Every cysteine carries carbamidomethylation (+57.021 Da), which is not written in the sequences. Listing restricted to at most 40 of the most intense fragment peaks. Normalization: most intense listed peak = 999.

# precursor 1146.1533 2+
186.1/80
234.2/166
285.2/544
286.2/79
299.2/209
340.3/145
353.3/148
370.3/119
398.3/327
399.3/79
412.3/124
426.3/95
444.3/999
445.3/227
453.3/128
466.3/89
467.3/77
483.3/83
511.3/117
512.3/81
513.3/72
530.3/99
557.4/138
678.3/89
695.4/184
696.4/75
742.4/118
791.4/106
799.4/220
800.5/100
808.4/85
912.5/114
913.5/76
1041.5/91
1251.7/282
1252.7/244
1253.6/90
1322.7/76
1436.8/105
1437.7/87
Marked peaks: 234.2 = y_2 | 285.2 = b_3 | 370.3 = a_4 | 398.3 = b_4 | 399.3 = b_4 M+1 | 426.3 = y_4-H2O | 444.3 = y_4 | 445.3 = y_4 M+1 | 483.3 = a_5 | 511.3 = b_5 | 557.4 = y_5 | 742.4 = y_7 | 799.4 = y_8 | 800.5 = y_8 M+1 | 912.5 = y_9 | 913.5 = y_9 M+1 | 1041.5 = y_10 | 1251.7 = y_12 | 1252.7 = y_12 M+1 | 1322.7 = y_13 | 1436.8 = y_14 | 1437.7 = y_14 M+1
Proposed peptides: {"VGQLITSGVNAPLEIGNALPLSK": 0.99}
Chemical formula: C102H175N27O32 | Monoisotopic mass: 2290.2896 Da | Error: +1.0 ppm | Bond coverage: 13 of 22 | Protein match: Large ribosomal subunit protein uL2 (rplB, Q110B0) | Location: 112-134 | Species: Trichodesmium erythraeum | Observed mass: 2290.292 Da

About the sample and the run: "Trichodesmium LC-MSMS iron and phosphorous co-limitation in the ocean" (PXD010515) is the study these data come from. Species: Trichodesmium erythraeum IMS101. Sample details: strain: IMS101. Enzymatic digestion was performed using trypsin. Which instrument? Orbitrap Fusion. Fragment tolerance: 0.5 m/z.